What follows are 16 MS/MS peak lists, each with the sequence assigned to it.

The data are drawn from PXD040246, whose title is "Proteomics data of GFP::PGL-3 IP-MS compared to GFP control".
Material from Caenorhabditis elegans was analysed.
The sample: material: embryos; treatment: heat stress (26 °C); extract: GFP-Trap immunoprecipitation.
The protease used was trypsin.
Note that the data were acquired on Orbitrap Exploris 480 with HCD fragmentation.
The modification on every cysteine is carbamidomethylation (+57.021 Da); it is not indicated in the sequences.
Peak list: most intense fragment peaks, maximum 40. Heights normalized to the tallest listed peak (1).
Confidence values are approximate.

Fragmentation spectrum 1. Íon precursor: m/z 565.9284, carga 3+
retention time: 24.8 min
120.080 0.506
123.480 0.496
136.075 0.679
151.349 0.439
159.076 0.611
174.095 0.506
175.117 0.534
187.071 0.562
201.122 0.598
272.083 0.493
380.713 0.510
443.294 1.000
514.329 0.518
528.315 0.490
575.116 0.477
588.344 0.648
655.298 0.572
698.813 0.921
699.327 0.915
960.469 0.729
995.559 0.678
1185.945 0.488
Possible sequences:
  ADLSSDFSDDEAPAKK	0.90
Formula: C71H110N18O30
Monoisotopic mass: 1694.7635 Da
Backbone bonds with an ion: 6 of 15
Protein: Nucleolar protein dao-5 (dao-5, Q9XVS4)
Order taken from the database: A1-D2, S5-F7, S8-E11, P13-K16
Labelled peaks:
y4	443.294
y13²⁺	698.813
y9	960.469
a2	159.076
LS internal	201.122
y12²⁺	655.298
b2	187.071
y5	514.329
Imm-F	120.080

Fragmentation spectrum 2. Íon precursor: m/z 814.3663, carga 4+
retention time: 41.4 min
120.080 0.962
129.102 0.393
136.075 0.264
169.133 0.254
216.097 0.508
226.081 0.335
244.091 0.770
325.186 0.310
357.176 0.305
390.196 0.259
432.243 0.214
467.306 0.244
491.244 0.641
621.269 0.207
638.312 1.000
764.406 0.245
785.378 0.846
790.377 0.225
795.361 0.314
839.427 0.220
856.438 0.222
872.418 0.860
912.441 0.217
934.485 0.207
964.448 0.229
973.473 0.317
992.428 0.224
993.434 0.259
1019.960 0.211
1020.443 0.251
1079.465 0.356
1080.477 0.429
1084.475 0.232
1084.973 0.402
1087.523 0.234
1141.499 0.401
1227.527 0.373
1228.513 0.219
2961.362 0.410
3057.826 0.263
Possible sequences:
  NEIEKIESSYDKEEQSEENTSFFTNEK	0.90
Formula: C138H208N34O57
Monoisotopic mass: 3253.4423 Da
Backbone bonds with an ion: 11 of 26
Order taken from the database: N1-E2, E4-E7, S8-E17, N25-K27
Labelled peaks:
y5	638.312
Imm-F	120.080
y7	872.418
y6	785.378
b2	244.091
y4	491.244
a2	216.097
b18²⁺+i	1084.973
b19²⁺	1141.499
y1-H2O	129.102
b2-H2O	226.081
y8	973.473
b3	357.176
Imm-Y	136.075
y3	390.196
b18²⁺	1084.475
b7	856.438
b17²⁺	1019.960

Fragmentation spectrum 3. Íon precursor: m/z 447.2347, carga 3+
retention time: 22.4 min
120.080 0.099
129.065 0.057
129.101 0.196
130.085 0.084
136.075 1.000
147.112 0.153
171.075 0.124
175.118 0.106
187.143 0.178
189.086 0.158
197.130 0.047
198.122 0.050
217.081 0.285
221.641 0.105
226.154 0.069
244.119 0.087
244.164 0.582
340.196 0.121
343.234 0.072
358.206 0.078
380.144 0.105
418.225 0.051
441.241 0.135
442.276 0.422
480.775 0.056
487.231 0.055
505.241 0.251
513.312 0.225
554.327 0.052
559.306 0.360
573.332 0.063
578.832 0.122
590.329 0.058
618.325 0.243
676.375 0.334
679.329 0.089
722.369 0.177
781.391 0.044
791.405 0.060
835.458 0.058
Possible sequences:
  KAASM(ox)LYSEVPK	0.99
Formula: C59H98N14O19S
Monoisotopic mass: 1338.6853 Da
Backbone bonds with an ion: 7 of 11
Protein: Regulator of microtubule dynamics protein 1 (rmd-1, P34560)
Order taken from the database: K1-S4, S8-E9
Labelled peaks:
Imm-Y	136.075
y2	244.164
y5	559.306
SE internal	217.081
b5	505.241
b6	618.325
y1-H2O	129.101
y6	722.369
SE-CO internal	189.086
y1	147.112
b5-CH4SO	441.241
b4-H2O	340.196
YSE internal	380.144
b5-H2O²⁺	244.119
y1-NH3	130.085
b4	358.206
y3	343.234
y2-H2O	226.154
a6	590.329
y7	835.458
b5-H2O	487.231
b6-CH4SO	554.327
VP internal	197.130
b7	781.391

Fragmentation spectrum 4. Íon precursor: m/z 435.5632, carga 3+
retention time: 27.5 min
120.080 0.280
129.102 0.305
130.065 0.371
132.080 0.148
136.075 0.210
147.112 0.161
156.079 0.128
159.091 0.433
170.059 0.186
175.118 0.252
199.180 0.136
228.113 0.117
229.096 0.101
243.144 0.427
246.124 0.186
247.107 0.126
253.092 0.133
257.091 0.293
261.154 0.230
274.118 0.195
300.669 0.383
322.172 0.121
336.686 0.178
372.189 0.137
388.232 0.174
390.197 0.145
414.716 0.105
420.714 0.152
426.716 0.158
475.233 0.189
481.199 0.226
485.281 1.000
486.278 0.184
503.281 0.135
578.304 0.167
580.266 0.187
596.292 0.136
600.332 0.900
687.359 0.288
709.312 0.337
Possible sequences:
  LLEHDWLNHK	0.90
Formula: C60H89N17O16
Monoisotopic mass: 1303.6673 Da
Backbone bonds with an ion: 3 of 9
Protein: Maternal embryonic leucine zipper kinase (pig-1, U4PR86)
Order taken from the database: L2-E3, H4-H9
Labelled peaks:
Imm-W	159.091
y1-H2O	129.102
y7²⁺	475.233
y1	147.112
a2	199.180
y9²⁺	596.292

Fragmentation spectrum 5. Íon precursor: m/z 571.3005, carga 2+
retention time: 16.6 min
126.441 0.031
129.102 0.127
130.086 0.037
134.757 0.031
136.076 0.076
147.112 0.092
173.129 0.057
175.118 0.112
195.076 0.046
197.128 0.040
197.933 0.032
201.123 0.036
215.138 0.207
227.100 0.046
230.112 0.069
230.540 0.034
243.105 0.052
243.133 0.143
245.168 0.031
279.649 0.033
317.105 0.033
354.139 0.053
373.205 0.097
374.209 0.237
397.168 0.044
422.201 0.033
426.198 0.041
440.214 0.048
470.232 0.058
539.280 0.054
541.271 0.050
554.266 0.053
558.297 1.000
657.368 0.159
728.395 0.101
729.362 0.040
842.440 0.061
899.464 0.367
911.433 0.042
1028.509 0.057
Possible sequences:
  LEGNAVPGTQR	0.99
Formula: C47H80N16O17
Monoisotopic mass: 1140.5887 Da
Backbone bonds with an ion: 7 of 10
Protein: CTP synthase (ctps-1, A0A8S4QD99)
Order taken from the database: P7-Q10
Labelled peaks:
y5	558.297
y9	899.464
a2	215.138
y6	657.368
b2	243.133
y1	175.118
y7	728.395
TQ internal	230.112
y8	842.440
y10	1028.509
GNA internal	243.105
y5-NH3	541.271
b4-NH3	397.168
VP internal	197.128
y5²⁺	279.649

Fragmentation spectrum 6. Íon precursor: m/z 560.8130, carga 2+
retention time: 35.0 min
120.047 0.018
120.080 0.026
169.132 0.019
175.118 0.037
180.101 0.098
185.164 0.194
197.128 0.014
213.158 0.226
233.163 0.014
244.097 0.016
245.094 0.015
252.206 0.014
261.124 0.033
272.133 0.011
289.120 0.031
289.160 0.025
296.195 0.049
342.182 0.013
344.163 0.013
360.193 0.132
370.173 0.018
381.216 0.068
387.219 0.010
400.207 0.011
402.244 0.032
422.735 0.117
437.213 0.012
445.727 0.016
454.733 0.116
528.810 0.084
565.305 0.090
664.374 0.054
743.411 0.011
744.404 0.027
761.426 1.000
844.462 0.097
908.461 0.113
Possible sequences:
  VLM(ox)PVYLNR	0.99
Formula: C51H85N13O13S
Monoisotopic mass: 1119.6111 Da
Backbone bonds with an ion: 7 of 8
Protein: Vitellogenin-6 (vit-6, P18948)
Order taken from the database: V1-L2
Labelled peaks:
y6	761.426
b2	213.158
a2	185.164
b3	360.193
y7-CH4SO²⁺	422.735
y7²⁺	454.733
y7	908.461
y7-CH4SO	844.462
y4	565.305
precursor-CH4SO²⁺	528.810
y6²⁺	381.216
y5	664.374
b3-CH4SO	296.195
y1	175.118
LM(ox) internal	261.124
y3	402.244
y6-NH3	744.404
y2	289.160
PV-CO internal	169.132
M(ox)P internal	245.094
PV internal	197.128
b3-H2O	342.182
M(ox)PV internal	344.163
y2-NH3	272.133

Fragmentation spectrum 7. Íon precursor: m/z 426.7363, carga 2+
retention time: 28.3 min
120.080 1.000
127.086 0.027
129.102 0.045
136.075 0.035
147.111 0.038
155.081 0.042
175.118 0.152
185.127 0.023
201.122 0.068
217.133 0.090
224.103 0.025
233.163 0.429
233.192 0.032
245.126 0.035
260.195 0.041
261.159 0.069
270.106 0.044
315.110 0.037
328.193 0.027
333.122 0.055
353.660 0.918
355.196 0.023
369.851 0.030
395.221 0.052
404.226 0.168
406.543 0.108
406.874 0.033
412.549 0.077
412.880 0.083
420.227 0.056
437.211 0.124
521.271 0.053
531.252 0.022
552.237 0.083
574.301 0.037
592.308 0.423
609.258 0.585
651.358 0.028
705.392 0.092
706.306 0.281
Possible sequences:
  FIATCLK	0.99
Formula: C39H65N9O10S
Monoisotopic mass: 851.4575 Da
Backbone bonds with an ion: 6 of 6
Protein: Rho GTPase-activating protein 26 (CELE_T04C9.1, H2KZV6)
Order taken from the database: none
Labelled peaks:
Imm-F	120.080
a2	233.163
y5	592.308
y6	705.392
b2	261.159
y3	420.227
ATC internal	333.122
y4	521.271
y1-H2O	129.102
y2	260.195
y1	147.111
y5-H2O	574.301
ATC-H2O internal	315.110
IA internal	185.127

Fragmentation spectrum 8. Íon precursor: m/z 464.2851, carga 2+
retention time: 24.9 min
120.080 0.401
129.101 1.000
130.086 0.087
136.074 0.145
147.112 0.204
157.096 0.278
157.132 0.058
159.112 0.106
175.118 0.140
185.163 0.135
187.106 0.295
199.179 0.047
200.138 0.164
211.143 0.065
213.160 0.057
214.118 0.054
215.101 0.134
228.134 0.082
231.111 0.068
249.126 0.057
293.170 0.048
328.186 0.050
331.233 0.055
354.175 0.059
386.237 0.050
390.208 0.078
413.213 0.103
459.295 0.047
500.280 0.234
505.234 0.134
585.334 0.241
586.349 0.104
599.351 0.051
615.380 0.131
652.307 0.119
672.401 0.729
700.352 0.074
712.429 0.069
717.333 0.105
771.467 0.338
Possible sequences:
  GVVGGVQAIK	0.99
Formula: C41H74N12O12
Monoisotopic mass: 926.5549 Da
Backbone bonds with an ion: 6 of 9
Protein: Kinesin-like protein klp-12 (klp-12, G5EGS3)
Order taken from the database: G1-V2, G5-V6, A8-I9
Labelled peaks:
a2	129.101
y7	672.401
y8	771.467
b2	157.096
y1	147.112
VQ-CO internal	200.138
y6	615.380
y1-NH3	130.086
VQ internal	228.134
y3	331.233
VGG internal	214.118
y8²⁺	386.237
y4	459.295

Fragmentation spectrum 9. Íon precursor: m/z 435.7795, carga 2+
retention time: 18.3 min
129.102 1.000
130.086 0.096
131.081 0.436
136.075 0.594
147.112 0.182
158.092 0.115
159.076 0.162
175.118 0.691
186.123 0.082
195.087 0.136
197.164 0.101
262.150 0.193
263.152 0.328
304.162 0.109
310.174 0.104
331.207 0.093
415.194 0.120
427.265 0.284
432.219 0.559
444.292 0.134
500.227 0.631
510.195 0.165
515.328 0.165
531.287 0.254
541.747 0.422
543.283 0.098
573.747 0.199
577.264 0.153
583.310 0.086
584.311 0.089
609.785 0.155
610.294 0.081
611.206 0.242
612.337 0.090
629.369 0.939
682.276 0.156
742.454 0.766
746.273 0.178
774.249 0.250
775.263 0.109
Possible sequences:
  KLNALGVR	0.99
Formula: C38H71N13O10
Monoisotopic mass: 869.5447 Da
Backbone bonds with an ion: 6 of 7
Protein: Uridine and thymidine phosphorylase (upp-1, Q23588)
Order taken from the database: G6-V7
Labelled peaks:
y6	629.369
y7	742.454
y1	175.118
b4	427.265
y5	515.328
y4	444.292
y1-NH3	158.092
y3	331.207

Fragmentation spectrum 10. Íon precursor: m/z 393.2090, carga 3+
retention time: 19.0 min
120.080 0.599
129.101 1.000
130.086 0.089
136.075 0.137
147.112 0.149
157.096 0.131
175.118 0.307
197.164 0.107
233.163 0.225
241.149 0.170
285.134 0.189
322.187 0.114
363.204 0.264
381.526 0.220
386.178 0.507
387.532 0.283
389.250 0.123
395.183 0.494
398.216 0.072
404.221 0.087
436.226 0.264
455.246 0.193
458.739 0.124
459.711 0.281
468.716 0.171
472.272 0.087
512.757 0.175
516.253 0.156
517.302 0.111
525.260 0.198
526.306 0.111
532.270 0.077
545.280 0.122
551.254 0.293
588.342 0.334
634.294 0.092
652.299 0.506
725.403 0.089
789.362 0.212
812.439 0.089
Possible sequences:
  KLFHTDNFR	0.99
Formula: C54H80N16O14
Monoisotopic mass: 1176.6040 Da
Backbone bonds with an ion: 8 of 8
Protein: Probable glycerol-3-phosphate dehydrogenase 2 (gpdh-2, P34517)
Order taken from the database: none
Labelled peaks:
Imm-F	120.080
y6-H2O²⁺	386.178
y5	652.299
y6²⁺	395.183
y1	175.118
y4	551.254
precursor-NH3³⁺	387.532
y7-H2O²⁺	459.711
y3	436.226
y6	789.362
y8²⁺	525.260
FH internal	285.134
y7²⁺	468.716
y8-H2O²⁺	516.253
b3	389.250
y2	322.187
b4	526.306
y5-H2O	634.294
LFH internal	398.216

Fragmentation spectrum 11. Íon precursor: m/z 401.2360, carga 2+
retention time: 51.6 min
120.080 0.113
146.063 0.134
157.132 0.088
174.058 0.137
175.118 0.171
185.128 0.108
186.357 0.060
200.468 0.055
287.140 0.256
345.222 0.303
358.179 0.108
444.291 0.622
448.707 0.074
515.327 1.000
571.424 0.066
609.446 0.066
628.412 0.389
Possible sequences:
  (ac)-MIAVGLR	0.99
Formula: C35H64N10O9S
Monoisotopic mass: 800.4578 Da
Backbone bonds with an ion: 5 of 6
Protein: Tudor domain-containing protein (ekl-1, Q19731)
Order taken from the database: G5-L6
Labelled peaks:
y5	515.327
y4	444.291
y6	628.412
y3	345.222
b2	287.140
y1	175.118
b1	174.058
a1	146.063
IA internal	185.128
b3	358.179
IA-CO internal	157.132

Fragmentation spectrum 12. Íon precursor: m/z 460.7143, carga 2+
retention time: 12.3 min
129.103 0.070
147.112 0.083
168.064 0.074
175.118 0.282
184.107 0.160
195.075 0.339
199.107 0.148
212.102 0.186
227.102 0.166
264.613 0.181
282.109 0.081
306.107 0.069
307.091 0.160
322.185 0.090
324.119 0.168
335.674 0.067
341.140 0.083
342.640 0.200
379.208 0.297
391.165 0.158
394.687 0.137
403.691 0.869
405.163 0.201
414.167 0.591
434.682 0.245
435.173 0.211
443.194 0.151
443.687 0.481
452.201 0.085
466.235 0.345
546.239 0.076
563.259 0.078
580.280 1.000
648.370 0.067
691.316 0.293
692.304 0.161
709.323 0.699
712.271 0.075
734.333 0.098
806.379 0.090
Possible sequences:
  NPENSGFR	0.99
Formula: C38H57N13O14
Monoisotopic mass: 919.4148 Da
Backbone bonds with an ion: 7 of 7
Protein: Vesicle-fusing ATPase (nsf-1, Q94392)
Order taken from the database: none
Labelled peaks:
y5	580.280
y7²⁺	403.691
y6	709.323
y4	466.235
b2-NH3	195.075
y3	379.208
y6-H2O	691.316
y1	175.118
b2	212.102
b3-NH3	324.119
PE internal	227.102
y6-NH3	692.304
a2	184.107
PE-CO internal	199.107
y7-H2O²⁺	394.687
y2	322.185
y7	806.379
precursor-NH3²⁺	452.201
b3	341.140
y5-NH3	563.259

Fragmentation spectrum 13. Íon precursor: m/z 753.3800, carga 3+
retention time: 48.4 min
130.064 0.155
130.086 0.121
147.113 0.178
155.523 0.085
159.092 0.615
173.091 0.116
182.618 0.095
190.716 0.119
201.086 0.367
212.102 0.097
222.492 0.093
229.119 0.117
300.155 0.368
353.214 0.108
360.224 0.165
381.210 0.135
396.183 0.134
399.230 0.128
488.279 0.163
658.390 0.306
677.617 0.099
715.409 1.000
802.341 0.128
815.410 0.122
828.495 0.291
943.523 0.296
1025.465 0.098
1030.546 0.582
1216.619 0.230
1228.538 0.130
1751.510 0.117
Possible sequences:
  EAVVETPNTTWSDIGGLQNVK	0.99
Formula: C98H156N26O35
Monoisotopic mass: 2257.1226 Da
Backbone bonds with an ion: 13 of 20
Order taken from the database: E1-A2, E5-T6, P7-T10, G16-L17, N19-V20
Labelled peaks:
y7	715.409
Imm-W	159.092
y10	1030.546
b3	300.155
b2	201.086
y6	658.390
y9	943.523
y8	828.495
y11	1216.619
y1	147.113
y3	360.224
y4	488.279
b4-H2O	381.210
b4	399.230
y15²⁺	815.410
y1-NH3	130.086
VE internal	229.119
a2	173.091
b10-NH3	1025.465
PN internal	212.102

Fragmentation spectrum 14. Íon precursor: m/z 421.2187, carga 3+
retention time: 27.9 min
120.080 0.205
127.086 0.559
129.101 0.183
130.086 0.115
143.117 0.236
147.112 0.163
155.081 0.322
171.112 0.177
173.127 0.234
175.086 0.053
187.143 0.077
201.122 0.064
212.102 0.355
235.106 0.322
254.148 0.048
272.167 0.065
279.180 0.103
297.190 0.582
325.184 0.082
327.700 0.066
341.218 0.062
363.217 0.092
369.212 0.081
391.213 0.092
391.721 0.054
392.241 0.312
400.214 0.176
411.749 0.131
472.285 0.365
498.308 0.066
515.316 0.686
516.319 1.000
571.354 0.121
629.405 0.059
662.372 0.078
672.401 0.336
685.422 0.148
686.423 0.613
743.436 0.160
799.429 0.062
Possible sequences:
  DFTVHTATLEK	0.90
Formula: C56H88N14O19
Monoisotopic mass: 1260.6350 Da
Backbone bonds with an ion: 3 of 10
Protein: U4/U6 small nuclear ribonucleoprotein Prp3 (prp-3, Q21486)
Order taken from the database: D1-V4, T6-E10
Labelled peaks:
y4-H2O	472.285
a2	235.106
Imm-F	120.080
y1-H2O	129.101
y7²⁺	400.214
y1	147.112
y1-NH3	130.086
y7-H2O²⁺	391.213
y6	662.372
y7	799.429

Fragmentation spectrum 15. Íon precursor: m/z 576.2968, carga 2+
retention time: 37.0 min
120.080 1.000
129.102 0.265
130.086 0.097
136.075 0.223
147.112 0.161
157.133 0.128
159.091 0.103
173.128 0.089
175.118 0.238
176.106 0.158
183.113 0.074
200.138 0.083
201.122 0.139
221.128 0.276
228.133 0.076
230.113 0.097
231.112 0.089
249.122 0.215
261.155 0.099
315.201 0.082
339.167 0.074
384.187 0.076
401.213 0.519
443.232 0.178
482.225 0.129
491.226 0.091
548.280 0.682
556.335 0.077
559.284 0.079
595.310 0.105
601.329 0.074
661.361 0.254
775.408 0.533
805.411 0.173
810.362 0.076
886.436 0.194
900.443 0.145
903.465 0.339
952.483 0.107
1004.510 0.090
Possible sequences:
  FTQNIFPER	0.99
Formula: C53H78N14O15
Monoisotopic mass: 1150.5771 Da
Backbone bonds with an ion: 7 of 8
Protein: GTP-binding protein Rheb homolog 1 (rheb-1, P34443)
Order taken from the database: P7-E8
Labelled peaks:
Imm-F	120.080
y4	548.280
y6	775.408
y3	401.213
y7	903.465
a2	221.128
y5	661.361
y1	175.118
b2	249.122
y7-NH3	886.436
y7-H2O²⁺	443.232
TQ internal	230.113
b4	491.226
y8	1004.510
b2-H2O	231.112
NI-CO internal	200.138
y3-NH3	384.187
NI internal	228.133

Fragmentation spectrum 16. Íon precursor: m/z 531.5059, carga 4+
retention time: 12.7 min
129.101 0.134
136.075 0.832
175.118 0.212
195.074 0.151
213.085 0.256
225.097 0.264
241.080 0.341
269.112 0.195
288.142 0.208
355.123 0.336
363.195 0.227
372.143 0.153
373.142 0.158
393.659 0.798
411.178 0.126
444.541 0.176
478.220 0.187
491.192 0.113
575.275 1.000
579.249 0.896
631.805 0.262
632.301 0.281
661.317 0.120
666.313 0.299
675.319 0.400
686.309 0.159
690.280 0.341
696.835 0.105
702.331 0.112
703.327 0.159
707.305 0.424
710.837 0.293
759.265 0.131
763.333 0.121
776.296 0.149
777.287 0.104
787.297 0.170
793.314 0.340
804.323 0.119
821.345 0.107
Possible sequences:
  SHLEHSRPFGNSAQPDSTR	0.90
Formula: C88H135N31O31
Monoisotopic mass: 2121.9940 Da
Backbone bonds with an ion: 8 of 18
Protein: 26S proteasome non-ATPase regulatory subunit 2 (rpn-1, Q9GZH5)
Order taken from the database: S1-H2, L3-N11, S17-T18
Labelled peaks:
y5	575.275
b12²⁺	675.319
b12-H2O²⁺	666.313
b13²⁺	710.837
b11²⁺+i	632.301
b2	225.097
b11²⁺	631.805
y3	363.195
y1	175.118
y5²⁺	288.142
y4	478.220
y6	703.327
y6-NH3	686.309